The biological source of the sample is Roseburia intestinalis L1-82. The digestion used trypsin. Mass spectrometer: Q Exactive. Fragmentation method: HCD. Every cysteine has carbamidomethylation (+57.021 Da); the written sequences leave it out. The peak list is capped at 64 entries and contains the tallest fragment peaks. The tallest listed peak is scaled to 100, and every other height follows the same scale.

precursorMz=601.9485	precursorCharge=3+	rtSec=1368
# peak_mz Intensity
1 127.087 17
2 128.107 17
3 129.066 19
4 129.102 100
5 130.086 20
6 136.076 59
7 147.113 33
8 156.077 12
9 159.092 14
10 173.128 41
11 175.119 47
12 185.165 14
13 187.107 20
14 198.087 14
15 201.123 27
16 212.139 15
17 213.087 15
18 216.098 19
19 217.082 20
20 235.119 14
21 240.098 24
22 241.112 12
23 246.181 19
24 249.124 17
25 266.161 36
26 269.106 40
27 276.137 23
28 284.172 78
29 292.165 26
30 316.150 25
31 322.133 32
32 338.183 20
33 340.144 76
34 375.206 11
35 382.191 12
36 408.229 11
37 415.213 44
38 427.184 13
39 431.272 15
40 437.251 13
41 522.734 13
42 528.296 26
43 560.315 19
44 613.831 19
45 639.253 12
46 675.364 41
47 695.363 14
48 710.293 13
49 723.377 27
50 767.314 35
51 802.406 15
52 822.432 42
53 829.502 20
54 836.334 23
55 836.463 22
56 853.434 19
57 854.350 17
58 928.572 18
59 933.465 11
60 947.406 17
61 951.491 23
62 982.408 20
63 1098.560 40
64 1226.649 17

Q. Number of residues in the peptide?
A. It contains 16 residues.

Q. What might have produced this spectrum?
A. AMHPDSAGSQFFIMHK, almost certain

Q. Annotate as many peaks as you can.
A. 129.102 -> y1-H2O, 284.172 -> y2, 340.144 -> b3, 415.213 -> y3, 822.432 -> y6, 675.364 -> y5, 266.161 -> y2-H2O, 767.314 -> b8, 147.113 -> y1, 322.133 -> b3-H2O, 528.296 -> y4, 836.334 -> b9-H2O, 130.086 -> y1-NH3, 338.183 -> y5++, 982.408 -> b10, 216.098 -> internal-SAG, 854.350 -> b9, 198.087 -> internal-SAG-H2O, 710.293 -> b7, 639.253 -> b6, 382.191 -> internal-IMH, 933.465 -> y7-NH3, 408.229 -> internal-FFI

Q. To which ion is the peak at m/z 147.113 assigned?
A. The ion at m/z 147.113 is y1, corresponding to the last residue (K), charge 1+.